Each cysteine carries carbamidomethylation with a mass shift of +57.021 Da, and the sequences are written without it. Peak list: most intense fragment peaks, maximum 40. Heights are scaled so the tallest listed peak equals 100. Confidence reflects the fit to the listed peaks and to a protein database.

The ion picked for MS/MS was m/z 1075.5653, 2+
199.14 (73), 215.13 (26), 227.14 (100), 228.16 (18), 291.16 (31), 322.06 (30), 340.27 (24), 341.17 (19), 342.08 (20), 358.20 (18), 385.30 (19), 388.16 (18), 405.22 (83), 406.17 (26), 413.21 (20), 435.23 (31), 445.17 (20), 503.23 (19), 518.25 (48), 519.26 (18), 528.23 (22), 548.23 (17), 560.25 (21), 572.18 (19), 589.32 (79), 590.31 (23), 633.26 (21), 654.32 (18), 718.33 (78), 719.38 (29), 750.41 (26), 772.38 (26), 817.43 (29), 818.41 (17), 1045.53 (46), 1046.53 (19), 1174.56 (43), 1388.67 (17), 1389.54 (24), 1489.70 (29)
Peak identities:
  291.16 y3
  405.22 y4
  518.25 y5
  589.32 y6
  718.33 y7
  817.43 y8
  1045.53 y10
  1174.56 y11
  1388.67 y13
  1489.70 y14
  227.14 b2
  340.27 b3
  388.16 y4-NH3
  199.14 a2
  413.21 a4
  406.17 y4+i
  519.26 y5+i
  590.31 y6+i
  719.38 y7+i
  818.41 y8+i
  1046.53 y10+i
Sequence: ILLTGYTDVEDLVEAINSGK - moderate, 70%; else IILTGYTDVEDLVEAINSGK - very weak, 25%
Mass alone cannot separate the I and L versions.
Neutral mass: 2149.116 Da

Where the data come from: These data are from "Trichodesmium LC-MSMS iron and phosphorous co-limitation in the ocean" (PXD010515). The sample analysed here came from Trichodesmium erythraeum IMS101. Experimental condition: strain: IMS101. The protein sample was treated with trypsin for digestion. Run on Orbitrap Fusion. Expect fragment mass errors of up to 0.5 m/z.